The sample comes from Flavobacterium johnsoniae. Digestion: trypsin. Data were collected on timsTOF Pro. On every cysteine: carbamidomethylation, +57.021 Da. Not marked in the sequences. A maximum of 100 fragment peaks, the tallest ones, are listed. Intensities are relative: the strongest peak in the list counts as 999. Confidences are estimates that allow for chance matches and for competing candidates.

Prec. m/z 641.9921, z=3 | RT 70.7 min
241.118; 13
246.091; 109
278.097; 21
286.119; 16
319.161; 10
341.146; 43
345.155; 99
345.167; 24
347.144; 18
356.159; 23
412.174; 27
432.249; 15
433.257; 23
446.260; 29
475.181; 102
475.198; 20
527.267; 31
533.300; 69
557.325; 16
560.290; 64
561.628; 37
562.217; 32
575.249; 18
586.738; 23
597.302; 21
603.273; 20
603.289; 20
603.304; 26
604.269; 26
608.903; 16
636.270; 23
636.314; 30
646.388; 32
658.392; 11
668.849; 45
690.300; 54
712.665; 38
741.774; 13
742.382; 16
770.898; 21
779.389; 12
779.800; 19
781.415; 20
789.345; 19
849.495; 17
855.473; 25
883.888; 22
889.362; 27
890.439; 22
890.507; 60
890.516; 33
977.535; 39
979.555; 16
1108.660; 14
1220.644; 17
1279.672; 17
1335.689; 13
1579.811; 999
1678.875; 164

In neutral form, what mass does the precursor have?
Mass (neutral) 1922.954 Da, computed as (m/z − 1.00728) × 3.

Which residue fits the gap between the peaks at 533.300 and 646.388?
The spacing comes out at 113.088. That corresponds to leucine or isoleucine (L/I), residue mass 113.084.

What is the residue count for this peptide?
Number of residues: 17.

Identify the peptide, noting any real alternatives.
{"NMVPFDDKSPFITSGIR": 0.99}

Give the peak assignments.
y4 (432.249), y5 (533.300), y6 (646.388), y8 (890.507), y9 (977.535), y11 (1220.644), y12 (1335.689), y14 (1579.811), y15 (1678.875), b2 (246.091), b3 (345.155), y14-18^2 (781.415), precursor-17^3 (636.314), int(PFDD) (475.181), int(PFDDK) (603.273)